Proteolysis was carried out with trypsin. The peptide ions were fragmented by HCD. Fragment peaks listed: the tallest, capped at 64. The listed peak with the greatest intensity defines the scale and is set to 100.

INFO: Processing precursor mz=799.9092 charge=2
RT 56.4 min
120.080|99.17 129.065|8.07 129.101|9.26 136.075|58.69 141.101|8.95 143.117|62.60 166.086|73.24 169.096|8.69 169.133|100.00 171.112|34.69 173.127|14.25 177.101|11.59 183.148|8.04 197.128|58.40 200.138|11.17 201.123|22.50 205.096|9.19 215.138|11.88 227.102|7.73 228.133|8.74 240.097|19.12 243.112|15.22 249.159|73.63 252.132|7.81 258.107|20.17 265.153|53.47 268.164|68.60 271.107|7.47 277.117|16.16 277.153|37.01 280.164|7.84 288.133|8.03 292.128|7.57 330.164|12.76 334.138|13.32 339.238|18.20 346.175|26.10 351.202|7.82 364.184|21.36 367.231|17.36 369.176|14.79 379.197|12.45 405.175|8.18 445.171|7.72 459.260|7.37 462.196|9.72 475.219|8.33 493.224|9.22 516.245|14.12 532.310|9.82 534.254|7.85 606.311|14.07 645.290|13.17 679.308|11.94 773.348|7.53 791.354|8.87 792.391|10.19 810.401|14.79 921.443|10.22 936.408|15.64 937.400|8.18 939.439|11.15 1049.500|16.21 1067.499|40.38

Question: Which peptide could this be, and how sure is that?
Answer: YISLEGFEQPVAVF (99%)

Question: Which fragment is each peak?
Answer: {"166.086": "y1", "265.153": "y2", "532.310": "y5", "277.153": "b2", "364.184": "b3", "606.311": "b5", "810.401": "b7", "939.439": "b8", "1067.499": "b9", "346.175": "b3-H2O", "459.260": "b4-H2O", "792.391": "b7-H2O", "249.159": "a2", "143.117": "int VA-CO", "169.133": "int PV-CO", "171.112": "int VA", "173.127": "int IS-CO", "177.101": "int GF-CO", "197.128": "int PV", "201.123": "int IS", "205.096": "int GF", "240.097": "int EQ-H2O", "258.107": "int EQ", "268.164": "int PVA", "277.117": "int FE", "330.164": "int SLE", "334.138": "int EGF", "367.231": "int PVAV", "405.175": "int FEQ", "462.196": "int GFEQ", "120.080": "Imm-F", "136.075": "Imm-Y"}